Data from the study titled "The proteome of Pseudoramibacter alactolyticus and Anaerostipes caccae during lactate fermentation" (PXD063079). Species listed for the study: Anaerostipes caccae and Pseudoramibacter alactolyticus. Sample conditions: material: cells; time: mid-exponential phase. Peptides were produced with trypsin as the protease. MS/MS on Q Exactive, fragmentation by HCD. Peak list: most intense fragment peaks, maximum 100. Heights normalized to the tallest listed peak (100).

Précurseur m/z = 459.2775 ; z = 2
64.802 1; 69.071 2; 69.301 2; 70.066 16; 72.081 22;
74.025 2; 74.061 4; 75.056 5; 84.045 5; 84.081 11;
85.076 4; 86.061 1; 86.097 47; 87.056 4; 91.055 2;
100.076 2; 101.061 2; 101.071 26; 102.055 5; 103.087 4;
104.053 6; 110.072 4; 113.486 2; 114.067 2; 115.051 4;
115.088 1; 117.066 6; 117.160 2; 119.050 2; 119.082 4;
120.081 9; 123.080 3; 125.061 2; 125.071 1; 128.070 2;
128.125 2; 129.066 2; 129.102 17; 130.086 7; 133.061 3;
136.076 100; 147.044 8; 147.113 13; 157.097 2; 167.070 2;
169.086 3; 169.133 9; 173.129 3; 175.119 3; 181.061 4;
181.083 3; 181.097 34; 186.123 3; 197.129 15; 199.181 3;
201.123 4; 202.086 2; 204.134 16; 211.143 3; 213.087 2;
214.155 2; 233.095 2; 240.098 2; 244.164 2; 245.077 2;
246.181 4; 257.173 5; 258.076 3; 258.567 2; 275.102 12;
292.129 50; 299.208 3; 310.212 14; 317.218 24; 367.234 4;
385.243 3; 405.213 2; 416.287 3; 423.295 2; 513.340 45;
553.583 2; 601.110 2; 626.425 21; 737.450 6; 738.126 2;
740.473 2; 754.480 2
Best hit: YQIPVLGK 99%
Mods: none | Formula: C44H72N10O11 | Precursor mass error: +2.4 ppm | Explained intensity: 72% | Bond coverage: 7 of 7 | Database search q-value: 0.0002 | Protein match: Iron-sulfur cluster carrier protein (ANACAC_00821, B0MB94) | Location: 210-217 | Organism: Anaerostipes caccae
Peak assignments: [(70.066, "Imm-P"), (72.081, "Imm-V"), (84.045, "Imm-Q-17"), (84.081, "Imm-K-17"), (86.097, "Imm-L/I"), (101.071, "Imm-Q"), (129.102, "y1-18"), (130.086, "y1-17"), (136.076, "Imm-Y"), (147.113, "y1"), (169.133, "internal PV-28"), (186.123, "y2-18"), (197.129, "internal PV"), (204.134, "y2"), (211.143, "internal IP"), (257.173, "y5^2"), (275.102, "b2-17"), (292.129, "b2"), (299.208, "y3-18"), (310.212, "internal IPV"), (317.218, "y3"), (367.234, "internal PVLG"), (405.213, "b3"), (416.287, "y4"), (423.295, "internal IPVL"), (513.340, "y5"), (626.425, "y6"), (737.450, "y7-17"), (754.480, "y7")]